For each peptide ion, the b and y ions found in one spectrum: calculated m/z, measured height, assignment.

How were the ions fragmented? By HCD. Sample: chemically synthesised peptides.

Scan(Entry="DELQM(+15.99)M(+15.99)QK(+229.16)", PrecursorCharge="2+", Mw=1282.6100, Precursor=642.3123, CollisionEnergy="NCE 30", ions=[(520.278, 100, "y6(2+)"), (245.077, 82, "b2"), (376.276, 78, "y1"), (463.735, 68, "y5(2+)"), (798.405, 66, "y4"), (651.370, 60, "y3"), (504.334, 58, "y2"), (399.706, 44, "y4(2+)"), (358.161, 35, "b3"), (926.464, 20, "y5"), (486.219, 17, "b4")])

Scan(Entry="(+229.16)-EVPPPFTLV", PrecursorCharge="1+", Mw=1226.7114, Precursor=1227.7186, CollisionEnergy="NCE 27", ions=[(770.445, 100, "y7"), (458.281, 22, "b2"), (555.334, 10, "b3"), (673.392, 10, "y6"), (869.513, 4, "y8"), (1110.640, 4, "b8"), (359.213, 3, "b1"), (997.556, 3, "b7"), (576.339, 2, "y5"), (896.508, 2, "b6"), (652.387, 1, "b4")])

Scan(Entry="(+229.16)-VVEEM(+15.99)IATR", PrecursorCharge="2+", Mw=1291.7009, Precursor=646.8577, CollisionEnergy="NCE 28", ions=[(329.239, 100, "b1"), (964.477, 100, "y8"), (175.119, 83, "y1"), (686.392, 83, "b4"), (557.350, 67, "b3"), (833.428, 67, "b5"), (428.307, 50, "b2"), (736.366, 50, "y6"), (865.408, 50, "y7"), (946.512, 50, "b6"), (1017.549, 50, "b7"), (1118.596, 50, "b8"), (607.323, 33, "y5"), (460.288, 17, "y4")])

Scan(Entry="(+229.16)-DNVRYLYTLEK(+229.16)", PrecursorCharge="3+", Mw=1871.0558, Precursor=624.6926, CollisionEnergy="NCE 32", ions=[(505.318, 100, "y2"), (719.450, 93, "y4"), (764.440, 81, "y10(2+)"), (357.708, 74, "b4(2+)"), (376.276, 74, "y1"), (618.402, 67, "y3"), (882.513, 59, "y5"), (748.901, 48, "b10(2+)"), (345.197, 41, "b1"), (627.838, 33, "b8(2+)"), (495.782, 30, "b6(2+)"), (577.314, 30, "b7(2+)"), (1158.661, 26, "y7"), (684.380, 22, "b9(2+)"), (459.240, 19, "b2"), (707.419, 19, "y9(2+)"), (995.597, 19, "y6"), (439.240, 15, "b5(2+)"), (558.308, 15, "b3"), (309.705, 7, "y3(2+)"), (990.557, 7, "b6"), (1153.620, 7, "b7"), (1496.795, 7, "b10"), (657.885, 4, "y8(2+)")])

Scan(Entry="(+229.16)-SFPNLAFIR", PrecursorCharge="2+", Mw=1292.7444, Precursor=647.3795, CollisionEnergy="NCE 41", ions=[(675.366, 100, "b4"), (175.119, 83, "y1"), (464.271, 65, "b2"), (317.202, 59, "b1"), (830.488, 45, "y7"), (859.488, 44, "b6"), (788.450, 38, "b5"), (977.557, 14, "y8"), (288.203, 11, "y2"), (1006.556, 11, "b7"), (435.271, 10, "y3"), (506.309, 10, "y4"), (619.393, 9, "y5"), (733.436, 6, "y6"), (489.282, 4, "y8(2+)"), (561.323, 4, "b3"), (415.748, 1, "y7(2+)")])